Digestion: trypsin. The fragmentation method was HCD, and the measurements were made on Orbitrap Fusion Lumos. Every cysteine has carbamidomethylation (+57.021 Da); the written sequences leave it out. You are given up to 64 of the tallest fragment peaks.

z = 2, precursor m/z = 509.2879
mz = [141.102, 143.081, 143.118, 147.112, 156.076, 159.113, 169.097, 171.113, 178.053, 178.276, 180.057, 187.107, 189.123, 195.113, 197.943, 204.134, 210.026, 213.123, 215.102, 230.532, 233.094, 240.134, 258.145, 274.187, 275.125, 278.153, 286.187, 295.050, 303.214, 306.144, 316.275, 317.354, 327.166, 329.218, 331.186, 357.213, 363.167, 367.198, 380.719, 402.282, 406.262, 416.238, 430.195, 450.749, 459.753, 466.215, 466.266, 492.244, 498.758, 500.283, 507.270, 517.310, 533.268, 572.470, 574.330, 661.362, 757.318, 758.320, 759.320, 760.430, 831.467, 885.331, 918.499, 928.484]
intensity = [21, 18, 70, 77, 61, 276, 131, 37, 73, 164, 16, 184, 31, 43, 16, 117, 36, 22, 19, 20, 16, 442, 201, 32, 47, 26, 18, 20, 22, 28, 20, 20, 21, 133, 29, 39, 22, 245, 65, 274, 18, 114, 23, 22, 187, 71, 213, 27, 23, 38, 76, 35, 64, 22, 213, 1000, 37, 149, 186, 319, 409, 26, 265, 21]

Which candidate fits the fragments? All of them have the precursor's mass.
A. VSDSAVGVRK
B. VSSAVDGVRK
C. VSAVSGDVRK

The peptide is VSAVSGDVRK (C). Matched b and y ions per candidate: 8 for A, 9 for B and 16 for C.

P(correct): 99%
Fragment assignments:
- 143.118: AV-CO internal
- 147.112: y1
- 159.113: a2
- 169.097: b2-H2O
- 171.113: AV internal
- 187.107: b2
- 215.102: DV internal
- 240.134: b3-H2O
- 258.145: b3
- 286.187: y2-NH3
- 303.214: y2
- 329.218: a4
- 331.186: y6++
- 357.213: b4
- 380.719: y7++
- 402.282: y3
- 416.238: y8++
- 450.749: y9-H2O++
- 459.753: y9++
- 500.283: precursor-H2O++
- 517.310: y4
- 574.330: y5
- 661.362: y6
- 760.430: y7
- 831.467: y8
- 918.499: y9